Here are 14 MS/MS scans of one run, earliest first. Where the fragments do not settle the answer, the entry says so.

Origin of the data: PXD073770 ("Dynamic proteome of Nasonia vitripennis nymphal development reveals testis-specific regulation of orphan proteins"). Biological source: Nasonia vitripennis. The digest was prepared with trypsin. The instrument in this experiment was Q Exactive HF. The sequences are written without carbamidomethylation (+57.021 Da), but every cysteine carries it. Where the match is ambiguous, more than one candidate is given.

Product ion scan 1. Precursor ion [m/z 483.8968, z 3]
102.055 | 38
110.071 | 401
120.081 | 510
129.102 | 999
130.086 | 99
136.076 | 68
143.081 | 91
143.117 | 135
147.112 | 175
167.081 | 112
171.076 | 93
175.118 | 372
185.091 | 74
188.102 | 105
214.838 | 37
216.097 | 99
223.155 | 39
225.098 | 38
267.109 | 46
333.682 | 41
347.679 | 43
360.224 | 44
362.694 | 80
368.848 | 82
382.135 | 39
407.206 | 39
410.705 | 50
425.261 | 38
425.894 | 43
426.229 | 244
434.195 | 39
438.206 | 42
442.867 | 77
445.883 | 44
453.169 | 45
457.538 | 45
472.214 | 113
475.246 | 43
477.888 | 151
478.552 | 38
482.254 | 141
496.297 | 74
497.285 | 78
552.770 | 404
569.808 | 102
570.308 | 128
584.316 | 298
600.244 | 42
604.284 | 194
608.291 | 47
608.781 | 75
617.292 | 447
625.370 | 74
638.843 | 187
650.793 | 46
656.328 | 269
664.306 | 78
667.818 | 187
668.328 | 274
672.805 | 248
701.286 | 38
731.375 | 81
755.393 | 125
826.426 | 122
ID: NTEHFRQEMTR at M+1 (confidence 0.99)
Calculated monoisotopic mass: 1447.6626 Da
Peak identities:
- immonium F, 120.08
- y9++, 617.29
- y8++, 552.77
- immonium H, 110.07
- y1, 175.12
- y10++, 667.82
- precursor-NH3+++, 477.89
- a2, 188.10
- b2, 216.10
- y8+++, 368.85
- y5, 664.31
- y9-NH3++, 608.78
- y6++, 410.71
- y9-H2O++, 608.29
- y3, 407.21
- immonium E, 102.06

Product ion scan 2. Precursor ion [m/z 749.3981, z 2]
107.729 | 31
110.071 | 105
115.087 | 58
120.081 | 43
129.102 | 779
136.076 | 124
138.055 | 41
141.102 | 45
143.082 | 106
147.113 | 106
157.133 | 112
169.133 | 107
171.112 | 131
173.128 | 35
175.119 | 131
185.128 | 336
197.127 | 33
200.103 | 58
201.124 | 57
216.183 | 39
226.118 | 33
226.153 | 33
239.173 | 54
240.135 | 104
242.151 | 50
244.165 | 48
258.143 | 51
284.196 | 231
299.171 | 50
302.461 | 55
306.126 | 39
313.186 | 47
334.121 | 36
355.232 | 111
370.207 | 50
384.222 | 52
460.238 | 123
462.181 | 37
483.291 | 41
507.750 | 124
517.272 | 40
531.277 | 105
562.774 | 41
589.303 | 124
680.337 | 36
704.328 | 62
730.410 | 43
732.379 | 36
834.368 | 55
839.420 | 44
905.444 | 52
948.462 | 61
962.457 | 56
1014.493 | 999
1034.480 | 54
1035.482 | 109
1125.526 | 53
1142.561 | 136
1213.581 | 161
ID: IAVAQPNVDQNTAR at M+1 (confidence 0.99)
Calculated monoisotopic mass: 1495.7743 Da
Peak identities:
- y9, 1014.49
- b2, 185.13
- b3, 284.20
- y11, 1213.58
- y10, 1142.56
- int(AV), 171.11
- y1, 175.12
- y9++, 507.75
- y5, 589.30
- a2, 157.13
- b4, 355.23
- y6, 704.33
- int(AQ), 200.10
- y10-NH3, 1125.53
- int(AVA), 242.15
- int(VAQ), 299.17
- int(AVAQ), 370.21
- b5, 483.29
- y10-H2O++, 562.77
- int(QP), 226.12

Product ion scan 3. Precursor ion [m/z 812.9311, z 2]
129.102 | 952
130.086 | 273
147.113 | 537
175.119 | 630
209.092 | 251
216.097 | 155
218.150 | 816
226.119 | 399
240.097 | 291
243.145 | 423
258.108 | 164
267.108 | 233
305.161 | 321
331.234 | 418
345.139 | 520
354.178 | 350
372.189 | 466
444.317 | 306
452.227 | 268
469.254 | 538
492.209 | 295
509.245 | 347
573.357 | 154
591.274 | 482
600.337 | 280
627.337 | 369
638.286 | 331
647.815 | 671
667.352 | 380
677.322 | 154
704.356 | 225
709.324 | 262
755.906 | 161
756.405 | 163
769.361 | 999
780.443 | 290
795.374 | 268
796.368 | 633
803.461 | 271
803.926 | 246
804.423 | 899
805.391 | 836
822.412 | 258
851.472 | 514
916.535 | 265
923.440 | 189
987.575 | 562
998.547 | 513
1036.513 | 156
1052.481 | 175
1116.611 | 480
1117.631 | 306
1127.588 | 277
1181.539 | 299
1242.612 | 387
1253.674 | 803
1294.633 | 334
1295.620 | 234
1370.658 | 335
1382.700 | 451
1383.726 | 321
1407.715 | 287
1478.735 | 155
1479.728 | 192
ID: SDEKRSDVIELLAK, carrying a sodium ion in place of a proton (+21.982 Da) at an undetermined site (confidence 0.40); else none of these (confidence 0.60)
Peak identities:
- y1-H2O, 129.10
- precursor-NH3++, 804.42
- y2, 218.15
- b11++, 647.82
- y9, 987.58
- y1, 147.11
- b10++, 591.27
- y3, 331.23
- b11, 1294.63
- b5, 638.29
- y4, 444.32
- b10, 1181.54
- b12, 1407.72
- y1-NH3, 130.09
- precursor-H2O++, 803.93
- b12++, 704.36
- b13 iso1, 1479.73
- b13, 1478.74
- y5, 573.36

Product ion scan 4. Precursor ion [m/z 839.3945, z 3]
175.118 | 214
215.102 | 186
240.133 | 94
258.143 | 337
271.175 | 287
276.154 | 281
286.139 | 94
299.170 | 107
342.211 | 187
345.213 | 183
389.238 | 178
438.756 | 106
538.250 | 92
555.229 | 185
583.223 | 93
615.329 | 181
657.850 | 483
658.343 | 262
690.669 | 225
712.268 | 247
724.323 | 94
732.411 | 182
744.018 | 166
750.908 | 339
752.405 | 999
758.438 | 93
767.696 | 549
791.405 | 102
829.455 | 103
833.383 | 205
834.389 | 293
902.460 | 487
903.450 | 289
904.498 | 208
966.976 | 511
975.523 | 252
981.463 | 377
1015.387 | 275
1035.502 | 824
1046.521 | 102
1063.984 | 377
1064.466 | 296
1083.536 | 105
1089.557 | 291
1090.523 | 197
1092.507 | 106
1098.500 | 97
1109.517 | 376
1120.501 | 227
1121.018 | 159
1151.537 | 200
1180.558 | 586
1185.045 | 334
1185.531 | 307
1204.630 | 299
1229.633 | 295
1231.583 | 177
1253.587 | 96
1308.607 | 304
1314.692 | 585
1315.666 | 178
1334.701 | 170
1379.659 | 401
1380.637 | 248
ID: VDACHESTDGTIGQQLREEIEK at M+1 (confidence 0.90)
Calculated monoisotopic mass: 2514.1656 Da
Peak identities:
- y18++, 1035.50
- y20+++, 767.70
- y17++, 966.98
- y16++, 902.46
- b19++, 1063.98
- y13++, 750.91
- a3, 258.14
- b21++, 1185.05
- y10, 1229.63
- y2, 276.15
- b9, 1015.39
- b6, 712.27
- b20++, 1120.50
- precursor-NH3+++, 833.38
- b2, 215.10
- a5, 555.23
- y10++, 615.33
- y3, 389.24
- y19+++, 744.02
- int(IGQ), 299.17
- b3, 286.14
- b5, 583.22

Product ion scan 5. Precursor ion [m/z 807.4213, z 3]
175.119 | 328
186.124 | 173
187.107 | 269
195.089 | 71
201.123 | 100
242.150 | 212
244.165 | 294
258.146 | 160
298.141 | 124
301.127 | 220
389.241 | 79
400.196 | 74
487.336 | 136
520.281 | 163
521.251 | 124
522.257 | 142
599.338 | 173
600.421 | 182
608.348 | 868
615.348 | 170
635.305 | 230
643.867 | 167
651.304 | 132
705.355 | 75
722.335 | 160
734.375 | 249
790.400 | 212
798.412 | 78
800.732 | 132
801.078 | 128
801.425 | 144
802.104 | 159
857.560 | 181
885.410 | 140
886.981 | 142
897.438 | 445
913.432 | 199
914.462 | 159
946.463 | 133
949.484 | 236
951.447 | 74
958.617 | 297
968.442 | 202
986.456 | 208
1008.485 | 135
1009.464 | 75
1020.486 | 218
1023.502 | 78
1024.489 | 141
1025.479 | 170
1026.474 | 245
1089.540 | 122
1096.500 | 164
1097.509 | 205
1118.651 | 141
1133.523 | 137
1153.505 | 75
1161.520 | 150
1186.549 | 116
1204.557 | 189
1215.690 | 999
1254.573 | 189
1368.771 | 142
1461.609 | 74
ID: TEKYAEYTFAPCTGTVLALRK at M+1 (confidence 0.99)
Calculated monoisotopic mass: 2418.2253 Da
Peak identities:
- y11, 1215.69
- y11++, 608.35
- y9, 958.62
- y17++, 949.48
- b8, 986.46
- b8-H2O, 968.44
- b10, 1204.56
- y5, 600.42
- y8, 857.56
- y11-H2O++, 599.34
- y12++, 643.87
- int(EK), 258.15
- b6, 722.34
- b4, 522.26
- y10, 1118.65
- b7, 885.41
- b9, 1133.52
- y4, 487.34
- b11++, 651.30
- precursor-H2O+++, 801.08
- b10-H2O, 1186.55
- int(TV), 201.12
- b12, 1461.61

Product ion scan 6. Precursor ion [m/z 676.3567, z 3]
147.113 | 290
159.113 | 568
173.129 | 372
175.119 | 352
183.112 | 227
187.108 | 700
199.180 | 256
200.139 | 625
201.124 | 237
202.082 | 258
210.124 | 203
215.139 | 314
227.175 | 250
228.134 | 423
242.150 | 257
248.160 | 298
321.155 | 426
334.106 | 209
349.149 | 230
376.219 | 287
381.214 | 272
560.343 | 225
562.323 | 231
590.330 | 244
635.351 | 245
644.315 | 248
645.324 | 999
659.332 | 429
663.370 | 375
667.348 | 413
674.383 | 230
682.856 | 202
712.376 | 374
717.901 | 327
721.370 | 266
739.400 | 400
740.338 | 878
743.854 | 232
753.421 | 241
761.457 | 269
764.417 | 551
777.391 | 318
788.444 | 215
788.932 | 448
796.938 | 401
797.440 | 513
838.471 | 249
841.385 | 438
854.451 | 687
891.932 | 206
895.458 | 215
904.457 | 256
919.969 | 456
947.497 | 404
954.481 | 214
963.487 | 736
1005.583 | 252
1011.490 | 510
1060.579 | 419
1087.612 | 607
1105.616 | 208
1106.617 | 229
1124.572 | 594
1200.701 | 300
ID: VSMDSASFLGDKVQAIQTK at M+2 (confidence 0.99)
Calculated monoisotopic mass: 2024.0248 Da
Peak identities:
- y18++, 963.49
- b2, 187.11
- y16++, 854.45
- y10, 1087.61
- a2, 159.11
- y15++ iso1, 797.44
- y17++, 919.97
- y15++, 796.94
- y13++, 717.90
- y11, 1200.70
- y2, 248.16
- y1, 147.11
- y3, 376.22
- y14++, 753.42
- y12++, 674.38
- y5, 560.34
- y18-H2O++, 954.48
- int(SMD), 334.11

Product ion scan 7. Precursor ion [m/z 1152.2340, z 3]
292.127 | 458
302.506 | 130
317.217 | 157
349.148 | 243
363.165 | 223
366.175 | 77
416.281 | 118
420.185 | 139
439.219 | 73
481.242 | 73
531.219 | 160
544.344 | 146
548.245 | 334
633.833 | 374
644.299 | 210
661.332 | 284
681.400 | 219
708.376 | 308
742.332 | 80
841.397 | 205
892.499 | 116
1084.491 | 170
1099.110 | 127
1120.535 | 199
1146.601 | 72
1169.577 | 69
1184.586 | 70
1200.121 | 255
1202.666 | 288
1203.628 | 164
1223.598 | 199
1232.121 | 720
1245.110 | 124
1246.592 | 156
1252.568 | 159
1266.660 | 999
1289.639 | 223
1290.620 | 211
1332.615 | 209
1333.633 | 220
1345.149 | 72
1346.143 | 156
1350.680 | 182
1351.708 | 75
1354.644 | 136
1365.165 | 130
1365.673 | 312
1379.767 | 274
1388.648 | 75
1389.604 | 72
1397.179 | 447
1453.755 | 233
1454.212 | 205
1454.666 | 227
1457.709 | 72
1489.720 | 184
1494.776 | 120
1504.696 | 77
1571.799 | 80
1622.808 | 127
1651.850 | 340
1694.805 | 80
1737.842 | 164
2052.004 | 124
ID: GQYQALSQDPNSLSNLDQDLPNNM(ox)IHQVAVK at M+1 (confidence 0.95)
Calculated monoisotopic mass: 3452.6630 Da
Peak identities:
- y11, 1266.66
- y22++, 1232.12
- int(QY), 292.13
- y25++, 1397.18
- y11++, 633.83
- b5, 548.25
- y11-CH4SO, 1202.67
- b6, 661.33
- y12, 1379.77
- y22-CH4SO++, 1200.12
- b3, 349.15
- int(YQA), 363.17
- y23++, 1289.64
- y6, 681.40
- b6-NH3, 644.30
- y22-NH3++, 1223.60
- b14, 1489.72
- y15, 1737.84
- b5-NH3, 531.22
- y3, 317.22
- y5, 544.34
- int(QYQ), 420.19
- y14, 1622.81
- y18, 2052.00
- y13, 1494.78
- y4, 416.28
- y25-NH3++, 1388.65
- y24-NH3++, 1345.15

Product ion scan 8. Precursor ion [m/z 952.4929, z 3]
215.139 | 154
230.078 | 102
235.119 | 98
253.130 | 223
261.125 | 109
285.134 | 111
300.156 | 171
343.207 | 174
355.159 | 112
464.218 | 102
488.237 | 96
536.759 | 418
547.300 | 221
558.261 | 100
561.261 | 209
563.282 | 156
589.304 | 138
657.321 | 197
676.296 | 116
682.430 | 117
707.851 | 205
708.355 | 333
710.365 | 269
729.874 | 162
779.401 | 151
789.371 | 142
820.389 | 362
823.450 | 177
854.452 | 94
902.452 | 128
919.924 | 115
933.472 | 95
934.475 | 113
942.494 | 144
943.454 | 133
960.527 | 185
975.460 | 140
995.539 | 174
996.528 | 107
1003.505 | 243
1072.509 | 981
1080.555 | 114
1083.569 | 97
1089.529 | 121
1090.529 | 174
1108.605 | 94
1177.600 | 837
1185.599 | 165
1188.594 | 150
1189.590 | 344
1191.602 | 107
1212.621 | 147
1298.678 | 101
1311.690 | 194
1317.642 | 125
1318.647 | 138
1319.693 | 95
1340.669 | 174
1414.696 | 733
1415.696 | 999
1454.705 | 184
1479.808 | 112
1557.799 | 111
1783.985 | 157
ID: AFSSAVIQRPDTQGVILPPAYEVYPH (confidence 0.90)
Calculated monoisotopic mass: 2854.4654 Da
Peak identities:
- y9, 1072.51
- y9++, 536.76
- y2, 253.13
- int(PPAYEV), 657.32
- b9, 960.53
- y10, 1185.60
- b14++, 729.87
- b17, 1783.99
- b6, 563.28
- b15++, 779.40
- y6-H2O, 789.37
- y8, 975.46
- b15, 1557.80
- b5, 464.22
- y11, 1298.68
- y2-H2O, 235.12
- y8++, 488.24

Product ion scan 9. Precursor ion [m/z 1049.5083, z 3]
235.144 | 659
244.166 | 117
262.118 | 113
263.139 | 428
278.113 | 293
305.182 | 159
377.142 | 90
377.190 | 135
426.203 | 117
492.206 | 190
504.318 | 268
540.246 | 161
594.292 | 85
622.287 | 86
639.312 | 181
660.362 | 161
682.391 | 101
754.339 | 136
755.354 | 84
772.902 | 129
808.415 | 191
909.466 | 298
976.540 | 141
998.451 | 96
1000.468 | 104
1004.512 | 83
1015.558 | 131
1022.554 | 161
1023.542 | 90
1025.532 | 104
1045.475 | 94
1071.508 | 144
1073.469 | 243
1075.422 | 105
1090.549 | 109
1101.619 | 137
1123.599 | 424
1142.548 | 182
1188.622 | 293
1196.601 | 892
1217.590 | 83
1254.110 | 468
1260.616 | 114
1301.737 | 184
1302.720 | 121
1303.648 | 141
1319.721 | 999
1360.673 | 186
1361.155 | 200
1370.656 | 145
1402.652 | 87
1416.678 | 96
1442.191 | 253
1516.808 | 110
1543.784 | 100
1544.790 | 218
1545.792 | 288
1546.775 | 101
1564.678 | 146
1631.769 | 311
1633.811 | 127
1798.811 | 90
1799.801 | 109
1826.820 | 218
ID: YVYNVDPDCTREGGSIPVTLTFQEVTGK at M+1 (confidence 0.90)
Calculated monoisotopic mass: 3144.5074 Da
Peak identities:
- y12, 1319.72
- y22++, 1196.60
- a2, 235.14
- y23++, 1254.11
- b2, 263.14
- y10, 1123.60
- y8, 909.47
- int(YN), 278.11
- y26++, 1442.19
- b16, 1826.82
- y7, 808.42
- int(YNVD), 492.21
- y25++, 1360.67
- b5, 639.31
- b4, 540.25
- y12++, 660.36
- y9, 1022.55
- y3, 305.18
- y24++, 1303.65
- b6, 754.34
- b3, 426.20
- a16 iso1, 1799.80
- y20++, 1090.55
- a16, 1798.81
- b5-NH3, 622.29

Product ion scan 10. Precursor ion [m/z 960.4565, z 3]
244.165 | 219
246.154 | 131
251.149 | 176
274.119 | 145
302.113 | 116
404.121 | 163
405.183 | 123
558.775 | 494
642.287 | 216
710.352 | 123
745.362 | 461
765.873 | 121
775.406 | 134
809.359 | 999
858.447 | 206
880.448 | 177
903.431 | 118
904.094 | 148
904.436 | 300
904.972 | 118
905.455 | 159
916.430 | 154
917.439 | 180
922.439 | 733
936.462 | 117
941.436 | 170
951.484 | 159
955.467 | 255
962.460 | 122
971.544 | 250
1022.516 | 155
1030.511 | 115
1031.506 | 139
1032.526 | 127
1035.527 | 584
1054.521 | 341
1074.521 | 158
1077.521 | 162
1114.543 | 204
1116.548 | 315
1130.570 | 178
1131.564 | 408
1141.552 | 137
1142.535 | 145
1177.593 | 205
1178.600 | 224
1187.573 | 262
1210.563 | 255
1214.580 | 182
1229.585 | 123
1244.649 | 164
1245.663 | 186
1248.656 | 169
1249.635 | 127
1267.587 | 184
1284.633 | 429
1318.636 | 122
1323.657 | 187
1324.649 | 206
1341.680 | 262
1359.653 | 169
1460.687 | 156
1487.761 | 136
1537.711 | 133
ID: HIFEDPTTLSSICENVIIPNM(ox)EFR at M+1 (confidence 0.70); else HIFEDPTTLSSICEN(deam)VIIPNM(ox)EFR (confidence 0.15)
A deamidated peptide is hard to tell from a heavier isotope of the unmodified one.
Peak identities for the first candidate:
- y6, 809.36
- y7, 922.44
- y8, 1035.53
- y6-CH4SO, 745.36
- b9, 1054.52
- y7-H2O, 904.44
- b12, 1341.68
- b11-H2O, 1210.56
- b5, 642.29
- y7-CH4SO, 858.45
- b12-H2O iso1, 1324.65
- b12-H2O, 1323.66
- b21++, 1214.58
- b2, 251.15
- b8, 941.44
- int(CEN), 404.12
- b10, 1141.55
- y12, 1537.71
- y6++, 405.18

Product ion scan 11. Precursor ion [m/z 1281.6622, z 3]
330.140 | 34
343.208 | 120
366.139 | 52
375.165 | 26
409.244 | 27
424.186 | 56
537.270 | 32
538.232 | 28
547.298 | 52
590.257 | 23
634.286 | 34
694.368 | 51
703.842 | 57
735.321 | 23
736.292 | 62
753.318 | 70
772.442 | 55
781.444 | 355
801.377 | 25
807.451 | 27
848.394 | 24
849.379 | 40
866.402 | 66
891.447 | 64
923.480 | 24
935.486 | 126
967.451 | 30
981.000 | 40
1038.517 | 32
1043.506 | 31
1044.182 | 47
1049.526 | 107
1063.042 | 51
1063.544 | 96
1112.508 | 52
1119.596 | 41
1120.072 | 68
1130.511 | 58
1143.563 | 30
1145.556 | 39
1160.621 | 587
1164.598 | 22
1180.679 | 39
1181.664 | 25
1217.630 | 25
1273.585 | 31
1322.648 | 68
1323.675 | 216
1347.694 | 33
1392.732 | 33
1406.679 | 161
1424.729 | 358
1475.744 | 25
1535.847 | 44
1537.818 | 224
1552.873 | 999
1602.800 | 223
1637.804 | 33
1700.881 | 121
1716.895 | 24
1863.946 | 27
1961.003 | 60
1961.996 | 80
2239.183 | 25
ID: KEYILEDPKLYPFLSCGALPVPGVDDAAEFASTVK at M+3 (confidence 0.60); else none of these (confidence 0.40)
Peak identities:
- y16, 1602.80
- y14, 1406.68
- b18++ iso1, 1063.54
- b7, 891.45
- y14++, 703.84
- b18++, 1063.04
- b19++, 1119.60
- b11, 1392.73
- y10, 1038.52
- b21++, 1217.63
- y9, 923.48

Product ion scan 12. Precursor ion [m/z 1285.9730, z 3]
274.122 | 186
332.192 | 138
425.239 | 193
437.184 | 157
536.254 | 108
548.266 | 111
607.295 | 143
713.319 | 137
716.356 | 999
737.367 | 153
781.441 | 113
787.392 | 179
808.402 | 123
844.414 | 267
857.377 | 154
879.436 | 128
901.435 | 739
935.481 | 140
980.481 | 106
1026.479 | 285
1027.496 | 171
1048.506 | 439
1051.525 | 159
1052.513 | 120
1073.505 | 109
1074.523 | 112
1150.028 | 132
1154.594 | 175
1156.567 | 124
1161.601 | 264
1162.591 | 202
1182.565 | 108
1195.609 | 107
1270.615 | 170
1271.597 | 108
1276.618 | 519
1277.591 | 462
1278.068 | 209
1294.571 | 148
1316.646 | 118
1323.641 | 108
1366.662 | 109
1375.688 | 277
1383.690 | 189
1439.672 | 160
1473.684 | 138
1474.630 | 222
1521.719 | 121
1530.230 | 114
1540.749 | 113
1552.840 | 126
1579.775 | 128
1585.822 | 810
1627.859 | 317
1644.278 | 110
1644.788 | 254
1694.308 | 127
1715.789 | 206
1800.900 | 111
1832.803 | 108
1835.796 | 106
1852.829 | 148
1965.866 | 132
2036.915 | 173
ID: VQSPTGGPSTNPFLSSPTNNASQPIVDLFGGAPATDGQK at M+1 (confidence 0.70); else VQSPTGGPSTNPFLSSPTN(deam)NASQPIVDLFGGAPATDGQK (confidence 0.10); else VQSPTGGPSTNPFLSSPTNN(deam)ASQPIVDLFGGAPATDGQK (confidence 0.10)
A deamidated peptide is hard to tell from a heavier isotope of the unmodified one.
Peak identities for the first candidate:
- y7, 716.36
- y16, 1585.82
- y10, 901.44
- y13, 1276.62
- y11, 1048.51
- b11, 1026.48
- y14, 1375.69
- y9, 844.41
- y12, 1161.60
- int(PIVD), 425.24
- b14, 1383.69
- y8, 787.39
- b13, 1270.62
- y3, 332.19
- y5, 548.27
- y18, 1800.90
- y27++, 1366.66

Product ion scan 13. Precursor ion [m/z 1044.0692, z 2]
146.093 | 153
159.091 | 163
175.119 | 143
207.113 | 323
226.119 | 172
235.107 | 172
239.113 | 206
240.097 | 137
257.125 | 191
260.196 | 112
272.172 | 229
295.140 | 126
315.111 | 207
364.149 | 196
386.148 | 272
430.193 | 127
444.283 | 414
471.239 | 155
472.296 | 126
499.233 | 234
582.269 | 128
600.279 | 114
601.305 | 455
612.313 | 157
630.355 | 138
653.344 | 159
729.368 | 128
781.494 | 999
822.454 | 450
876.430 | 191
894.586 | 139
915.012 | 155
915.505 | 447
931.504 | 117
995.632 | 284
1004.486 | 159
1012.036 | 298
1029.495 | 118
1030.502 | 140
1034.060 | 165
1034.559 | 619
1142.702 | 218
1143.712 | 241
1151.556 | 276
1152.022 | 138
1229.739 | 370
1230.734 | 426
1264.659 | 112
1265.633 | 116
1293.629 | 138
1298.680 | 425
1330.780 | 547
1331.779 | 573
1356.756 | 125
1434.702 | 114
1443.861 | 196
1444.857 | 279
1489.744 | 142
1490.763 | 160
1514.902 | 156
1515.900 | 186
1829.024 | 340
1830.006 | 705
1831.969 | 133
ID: QQPGCALTSFTIPVLSIPR at M+2 (confidence 0.99)
Calculated monoisotopic mass: 2084.1088 Da
Peak identities:
- y7, 781.49
- precursor-NH3++, 1034.56
- y12 iso1, 1331.78
- y12, 1330.78
- y11 iso1, 1230.73
- y11, 1229.74
- y17, 1829.02
- y9, 995.63
- y13 iso1, 1444.86
- y10 iso1, 1143.71
- int(PGCAL), 499.23
- y2, 272.17
- y10, 1142.70
- int(PGC), 315.11
- b2-H2O, 239.11
- y13, 1443.86
- b2, 257.13
- y14 iso1, 1515.90
- precursor-H2O++, 1034.06
- y14, 1514.90
- y17++, 915.01
- y1, 175.12
- y8, 894.59
- b2-NH3, 240.10
- y4, 472.30

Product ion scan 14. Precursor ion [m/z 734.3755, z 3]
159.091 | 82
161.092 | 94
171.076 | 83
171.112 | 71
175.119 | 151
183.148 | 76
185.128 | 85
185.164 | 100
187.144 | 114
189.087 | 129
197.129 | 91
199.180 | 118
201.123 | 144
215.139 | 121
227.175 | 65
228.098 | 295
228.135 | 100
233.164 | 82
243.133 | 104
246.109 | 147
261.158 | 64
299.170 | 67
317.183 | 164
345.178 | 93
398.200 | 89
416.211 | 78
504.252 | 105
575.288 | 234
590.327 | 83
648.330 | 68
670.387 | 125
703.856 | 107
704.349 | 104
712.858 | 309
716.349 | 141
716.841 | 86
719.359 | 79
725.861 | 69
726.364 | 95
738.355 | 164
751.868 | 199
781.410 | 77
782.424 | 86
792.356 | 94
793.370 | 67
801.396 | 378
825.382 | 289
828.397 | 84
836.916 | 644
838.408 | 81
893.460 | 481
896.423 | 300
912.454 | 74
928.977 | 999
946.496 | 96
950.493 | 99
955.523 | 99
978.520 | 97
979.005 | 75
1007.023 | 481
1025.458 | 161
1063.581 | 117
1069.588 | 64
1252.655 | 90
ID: none found